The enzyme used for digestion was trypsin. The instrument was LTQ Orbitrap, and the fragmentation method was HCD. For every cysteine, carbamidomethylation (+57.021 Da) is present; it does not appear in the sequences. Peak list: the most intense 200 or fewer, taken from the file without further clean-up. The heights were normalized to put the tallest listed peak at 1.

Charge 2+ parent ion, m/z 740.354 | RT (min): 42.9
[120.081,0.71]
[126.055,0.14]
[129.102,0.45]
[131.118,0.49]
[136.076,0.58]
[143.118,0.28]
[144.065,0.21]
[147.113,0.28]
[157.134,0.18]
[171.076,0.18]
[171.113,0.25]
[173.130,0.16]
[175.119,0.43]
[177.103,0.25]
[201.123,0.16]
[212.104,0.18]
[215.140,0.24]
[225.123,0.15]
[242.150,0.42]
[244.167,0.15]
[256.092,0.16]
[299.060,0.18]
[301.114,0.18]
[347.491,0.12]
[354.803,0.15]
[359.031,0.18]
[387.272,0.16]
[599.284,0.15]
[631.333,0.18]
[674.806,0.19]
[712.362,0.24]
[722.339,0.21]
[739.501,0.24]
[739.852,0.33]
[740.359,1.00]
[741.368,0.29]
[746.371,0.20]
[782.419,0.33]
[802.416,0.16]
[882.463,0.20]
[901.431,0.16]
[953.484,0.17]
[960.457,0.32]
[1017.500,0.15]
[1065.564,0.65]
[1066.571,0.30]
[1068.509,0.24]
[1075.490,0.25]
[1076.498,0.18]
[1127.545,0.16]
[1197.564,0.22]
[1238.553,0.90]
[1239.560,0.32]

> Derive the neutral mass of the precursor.
Neutral mass = 2 × (m/z − 1.00728) = 1478.693 Da.

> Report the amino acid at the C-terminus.
It is arginine (R).

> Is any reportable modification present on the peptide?
No modifications to list.

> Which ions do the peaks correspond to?
mz,ion
175.119,y1
387.272,y3
746.371,y6
960.457,y8
1075.490,y9
1238.553,y10
242.150,b2
674.806,y11-H2O^2
225.123,b2-NH3
136.076,imm(Y)
1076.498,y9 M+1
1239.560,y10 M+1

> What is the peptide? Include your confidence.
LQYDDVDEDVLR [99%]